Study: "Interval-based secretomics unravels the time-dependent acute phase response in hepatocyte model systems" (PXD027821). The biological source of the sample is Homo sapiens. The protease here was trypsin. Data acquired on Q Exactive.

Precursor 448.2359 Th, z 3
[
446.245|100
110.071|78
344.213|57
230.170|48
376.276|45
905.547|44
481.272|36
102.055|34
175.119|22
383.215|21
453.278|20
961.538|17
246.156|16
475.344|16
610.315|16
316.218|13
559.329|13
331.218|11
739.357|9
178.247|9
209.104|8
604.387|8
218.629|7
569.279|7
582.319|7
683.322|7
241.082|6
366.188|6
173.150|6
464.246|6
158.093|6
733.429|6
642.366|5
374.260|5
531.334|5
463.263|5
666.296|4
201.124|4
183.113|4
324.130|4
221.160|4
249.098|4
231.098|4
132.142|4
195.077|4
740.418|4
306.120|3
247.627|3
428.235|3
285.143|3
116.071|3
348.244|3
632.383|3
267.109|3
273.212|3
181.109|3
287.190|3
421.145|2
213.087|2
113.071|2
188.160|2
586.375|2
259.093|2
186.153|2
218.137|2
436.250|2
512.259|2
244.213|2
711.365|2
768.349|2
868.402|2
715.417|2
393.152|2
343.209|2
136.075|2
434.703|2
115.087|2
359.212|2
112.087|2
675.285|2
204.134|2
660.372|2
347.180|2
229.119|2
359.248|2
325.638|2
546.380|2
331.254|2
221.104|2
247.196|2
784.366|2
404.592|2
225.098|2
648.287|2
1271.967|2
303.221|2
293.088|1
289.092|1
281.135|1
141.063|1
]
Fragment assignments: E immonium (102.06), H immonium (110.07), R-NH3 immonium (112.09), y1-NH3 (158.09), y1 (175.12), whole tag (230.17), y2 (246.16), y4-H2O++ (247.63), y5++ (285.14), a1 (303.22), int(GEH-H2O) (306.12), int(GEH) (324.13), b1 (331.22), y3-NH3 (366.19), y3 (383.22), b2-H2O (428.24), b2 (446.25), y4 (512.26), a3 (531.33), b3 (559.33), y5 (569.28), a4 (632.38), b4-H2O (642.37), b4 (660.37), y6-NH3 (666.30), y6 (683.32), y7 (784.37)
Rank 1: (tmt)-TDLTNGEHAR
Confidence in the match: confident
Molecular formula: C52[13C]4H92N17[15N]O20
Calculated monoisotopic mass: 1341.6840 Da
Error: +1.4 ppm
Share of listed intensity explained: 47%
Order taken from the database: none